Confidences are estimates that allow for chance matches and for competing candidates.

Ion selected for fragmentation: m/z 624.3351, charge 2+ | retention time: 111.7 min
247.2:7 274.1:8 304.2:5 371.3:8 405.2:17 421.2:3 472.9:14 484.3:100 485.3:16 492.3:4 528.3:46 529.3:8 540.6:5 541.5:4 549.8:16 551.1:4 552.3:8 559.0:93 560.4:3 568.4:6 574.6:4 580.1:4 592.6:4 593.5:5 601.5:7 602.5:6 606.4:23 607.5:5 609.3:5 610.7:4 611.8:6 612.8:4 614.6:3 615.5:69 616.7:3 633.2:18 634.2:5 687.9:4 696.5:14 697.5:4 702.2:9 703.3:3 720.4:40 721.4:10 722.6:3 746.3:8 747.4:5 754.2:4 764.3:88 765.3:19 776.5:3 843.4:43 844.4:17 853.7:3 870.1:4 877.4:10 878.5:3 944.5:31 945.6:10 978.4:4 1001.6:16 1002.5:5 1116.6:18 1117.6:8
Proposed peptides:
1) RITLPDFTGDL - 99%
Modified residues: none; Matched intensity: 68%; Bond coverage: 8 of 10; Protein: Lipopolysaccharide-binding protein (LBP, P18428); Protein positions: 56-66; Protein's organism: Homo sapiens; Observed mass: 1246.656 Da; Order taken from the database: R1-I2, P5-D6
Annotation: 484.3 (b4); 559.0 (b10^2); 764.3 (y7); 615.5 (parent-H2O^2); 843.4 (b7); 944.5 (b8); 765.3 (y7 M+1); 1116.6 (b10); 405.2 (y4); 844.4 (b7 M+1); 485.3 (b4 M+1); 1001.6 (b9); 696.5 (b6); 472.9 (b8^2); 877.4 (y8); 945.6 (b8 M+1); 552.3 (y5); 746.3 (y7-H2O); 371.3 (b3); 1117.6 (b10 M+1); 247.2 (y2); 1002.5 (b9 M+1); 304.2 (y3); 697.5 (b6 M+1); 978.4 (y9); 878.5 (y8 M+1)

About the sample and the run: The sample is from Homo sapiens. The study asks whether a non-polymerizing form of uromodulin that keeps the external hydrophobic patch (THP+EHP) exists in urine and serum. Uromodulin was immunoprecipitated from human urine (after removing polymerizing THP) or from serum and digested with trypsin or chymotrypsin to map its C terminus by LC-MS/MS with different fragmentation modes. Sample details: method: Orbitrap Fusion Lumos, chymotrypsin digest, CID. The digestion used chymotrypsin. Fragmentation by CID. Fragment m/z values are accurate only to about 0.5.